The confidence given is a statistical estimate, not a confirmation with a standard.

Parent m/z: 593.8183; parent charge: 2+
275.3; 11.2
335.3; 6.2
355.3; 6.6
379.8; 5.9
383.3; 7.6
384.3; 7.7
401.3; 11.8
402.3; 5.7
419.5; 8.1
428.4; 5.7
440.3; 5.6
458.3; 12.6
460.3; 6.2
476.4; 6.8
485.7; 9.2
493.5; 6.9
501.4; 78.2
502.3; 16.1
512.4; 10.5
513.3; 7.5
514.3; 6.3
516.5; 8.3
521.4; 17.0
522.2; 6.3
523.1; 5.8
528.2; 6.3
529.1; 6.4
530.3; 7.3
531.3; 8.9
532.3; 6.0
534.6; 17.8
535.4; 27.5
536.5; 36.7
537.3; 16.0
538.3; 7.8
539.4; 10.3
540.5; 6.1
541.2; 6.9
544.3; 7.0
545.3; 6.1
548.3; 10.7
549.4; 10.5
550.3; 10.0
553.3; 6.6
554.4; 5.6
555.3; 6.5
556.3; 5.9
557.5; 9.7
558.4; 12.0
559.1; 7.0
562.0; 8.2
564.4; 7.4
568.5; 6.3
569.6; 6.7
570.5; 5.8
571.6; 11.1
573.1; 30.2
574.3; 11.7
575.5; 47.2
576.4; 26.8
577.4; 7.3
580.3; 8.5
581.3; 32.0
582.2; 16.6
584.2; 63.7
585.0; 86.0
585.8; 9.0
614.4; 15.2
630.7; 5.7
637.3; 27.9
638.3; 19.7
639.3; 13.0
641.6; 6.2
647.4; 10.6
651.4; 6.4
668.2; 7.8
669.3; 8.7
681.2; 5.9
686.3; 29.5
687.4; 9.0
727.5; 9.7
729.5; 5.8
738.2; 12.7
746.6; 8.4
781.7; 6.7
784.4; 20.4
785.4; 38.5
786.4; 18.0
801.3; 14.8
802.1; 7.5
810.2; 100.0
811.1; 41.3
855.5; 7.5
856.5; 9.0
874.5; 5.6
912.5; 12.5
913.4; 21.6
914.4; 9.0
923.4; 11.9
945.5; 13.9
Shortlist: {"DTDQLIPEKK": 0.99}
Mods: none | Chemical formula: C51H87N13O19 | Theoretical neutral mass: 1185.6241 Da | Intensity explained: 25% | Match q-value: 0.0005 | Neutral mass: 1185.622 Da | Residues the ladder does not order: T2-D3, P7-E8
Fragment assignments: 275.3 y2 | 460.3 b4 | 501.4 y4 | 502.3 y4+i | 536.5 y9²⁺ | 555.3 b5-H2O | 573.1 b5 | 585.0 precursor-H2O²⁺ | 614.4 y5 | 668.2 b6-H2O | 669.3 b6-NH3 | 686.3 b6 | 687.4 b6+i | 727.5 y6 | 855.5 y7 | 912.5 b8

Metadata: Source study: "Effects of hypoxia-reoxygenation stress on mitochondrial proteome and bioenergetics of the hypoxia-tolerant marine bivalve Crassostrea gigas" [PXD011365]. The sample derives from Magallana gigas. Recorded for this sample: material: gill mitochondria; extract: phosphoprotein-enriched mitochondrial proteins. The protease used was trypsin. The fragment scans are low resolution (about ±0.5 m/z).